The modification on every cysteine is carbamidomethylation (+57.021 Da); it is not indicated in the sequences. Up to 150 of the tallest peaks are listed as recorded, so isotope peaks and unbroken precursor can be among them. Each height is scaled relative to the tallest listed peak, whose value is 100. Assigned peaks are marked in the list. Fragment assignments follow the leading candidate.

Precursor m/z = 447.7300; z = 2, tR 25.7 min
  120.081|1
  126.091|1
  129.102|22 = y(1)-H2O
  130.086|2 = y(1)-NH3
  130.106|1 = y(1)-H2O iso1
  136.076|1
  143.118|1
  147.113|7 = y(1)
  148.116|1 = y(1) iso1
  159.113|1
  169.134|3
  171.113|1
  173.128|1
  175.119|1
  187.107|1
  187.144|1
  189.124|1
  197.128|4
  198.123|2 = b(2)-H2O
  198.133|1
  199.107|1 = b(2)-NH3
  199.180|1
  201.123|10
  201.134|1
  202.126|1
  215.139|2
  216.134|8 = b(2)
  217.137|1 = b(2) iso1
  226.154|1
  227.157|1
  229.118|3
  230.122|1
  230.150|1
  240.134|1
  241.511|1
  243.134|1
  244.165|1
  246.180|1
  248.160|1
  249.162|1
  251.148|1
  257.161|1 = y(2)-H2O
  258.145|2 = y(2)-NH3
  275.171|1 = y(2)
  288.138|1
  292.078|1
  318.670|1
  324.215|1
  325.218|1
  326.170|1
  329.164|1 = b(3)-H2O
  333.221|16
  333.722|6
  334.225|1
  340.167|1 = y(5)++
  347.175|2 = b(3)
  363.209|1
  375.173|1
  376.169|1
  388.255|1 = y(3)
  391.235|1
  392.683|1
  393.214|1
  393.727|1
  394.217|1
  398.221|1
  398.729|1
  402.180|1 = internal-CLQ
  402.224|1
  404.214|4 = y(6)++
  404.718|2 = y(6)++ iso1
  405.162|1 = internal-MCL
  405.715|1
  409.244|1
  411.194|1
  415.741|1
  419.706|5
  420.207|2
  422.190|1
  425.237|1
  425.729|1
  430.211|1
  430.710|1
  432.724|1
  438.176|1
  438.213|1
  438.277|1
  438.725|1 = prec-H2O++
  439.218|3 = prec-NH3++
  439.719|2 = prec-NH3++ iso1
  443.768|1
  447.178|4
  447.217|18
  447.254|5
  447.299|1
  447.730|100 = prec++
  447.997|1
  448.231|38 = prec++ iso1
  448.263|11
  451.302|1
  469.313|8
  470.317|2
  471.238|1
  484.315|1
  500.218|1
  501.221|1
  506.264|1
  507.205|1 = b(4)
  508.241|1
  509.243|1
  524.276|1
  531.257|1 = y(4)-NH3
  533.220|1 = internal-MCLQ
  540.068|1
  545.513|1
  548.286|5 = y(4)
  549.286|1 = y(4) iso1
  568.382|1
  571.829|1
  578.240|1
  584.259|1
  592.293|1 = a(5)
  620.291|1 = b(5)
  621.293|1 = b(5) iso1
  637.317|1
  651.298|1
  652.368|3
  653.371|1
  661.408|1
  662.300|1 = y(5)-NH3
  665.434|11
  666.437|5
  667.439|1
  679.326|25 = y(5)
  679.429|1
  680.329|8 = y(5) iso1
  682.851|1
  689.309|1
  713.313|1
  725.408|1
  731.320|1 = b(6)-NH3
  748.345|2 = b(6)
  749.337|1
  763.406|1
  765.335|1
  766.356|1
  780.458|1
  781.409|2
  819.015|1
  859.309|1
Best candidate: SKMCLQK (very strong)
Modified residues: only the fixed ones; Chemical formula: C36H67N11O11S2; Mass error: -0.9 ppm; Explained intensity: 59%; Bonds covered: 6 of 6; Precursor neutral mass: 893.445 Da

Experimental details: Conditions of this sample: run type: standard. Acquired with HCD fragmentation. Material: synthetic peptides.